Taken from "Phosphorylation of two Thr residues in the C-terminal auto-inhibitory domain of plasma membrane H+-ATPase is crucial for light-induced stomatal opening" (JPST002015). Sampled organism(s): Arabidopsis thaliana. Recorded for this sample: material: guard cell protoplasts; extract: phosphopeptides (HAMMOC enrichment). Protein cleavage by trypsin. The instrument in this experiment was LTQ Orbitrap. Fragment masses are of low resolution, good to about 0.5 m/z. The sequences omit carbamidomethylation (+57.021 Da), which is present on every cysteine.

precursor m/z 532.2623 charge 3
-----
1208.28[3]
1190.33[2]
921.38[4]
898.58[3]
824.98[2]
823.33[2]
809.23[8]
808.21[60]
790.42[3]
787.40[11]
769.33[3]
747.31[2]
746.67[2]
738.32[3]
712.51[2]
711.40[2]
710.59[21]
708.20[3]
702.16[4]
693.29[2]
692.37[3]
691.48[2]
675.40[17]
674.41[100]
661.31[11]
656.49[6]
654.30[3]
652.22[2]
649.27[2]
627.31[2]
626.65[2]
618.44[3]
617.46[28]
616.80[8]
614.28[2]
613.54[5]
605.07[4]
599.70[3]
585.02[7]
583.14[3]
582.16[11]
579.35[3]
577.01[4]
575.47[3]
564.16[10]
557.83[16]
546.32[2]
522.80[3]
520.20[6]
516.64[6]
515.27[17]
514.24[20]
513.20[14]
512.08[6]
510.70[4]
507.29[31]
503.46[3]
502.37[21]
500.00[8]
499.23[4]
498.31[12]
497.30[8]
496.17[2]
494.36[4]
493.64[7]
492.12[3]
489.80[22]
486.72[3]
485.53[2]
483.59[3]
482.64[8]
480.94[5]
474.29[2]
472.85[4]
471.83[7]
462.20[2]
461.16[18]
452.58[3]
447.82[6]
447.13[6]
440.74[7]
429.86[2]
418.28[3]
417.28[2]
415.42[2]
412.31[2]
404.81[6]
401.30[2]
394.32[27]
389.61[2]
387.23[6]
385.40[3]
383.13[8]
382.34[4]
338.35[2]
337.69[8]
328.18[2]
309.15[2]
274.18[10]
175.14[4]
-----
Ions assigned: y1 (175.14), y2 (274.18), y3 (387.23), y4 (502.37), y5 (617.46), y6 (674.41), y6++ (337.69), y7 (787.40), y7++ (394.32), y9++ (507.29), y10++ (557.83), y11++ (614.28), b5 (582.16), b7 (808.21), b7++ (404.81), b8 (921.38), b8++ (461.16), b9++ (489.80), b4-H3PO4 (383.13), b5-H2O (564.16), b9-H3PO4++ (440.74), b10-H3PO4++ or y9-H2O++ (498.31), b12++ or b6-H2O (661.31), precursor-H3PO4+++ (500.00), y4 isotope (503.46), b5 isotope (583.14), y5 isotope (618.44), y6 isotope (675.40), b7 isotope (809.23)
ID: S(ph)ISITPEIGDDIVR
Confidence: fair, 65%
Other possibilities: SIS(ph)ITPEIGDDIVR - speculative, 30%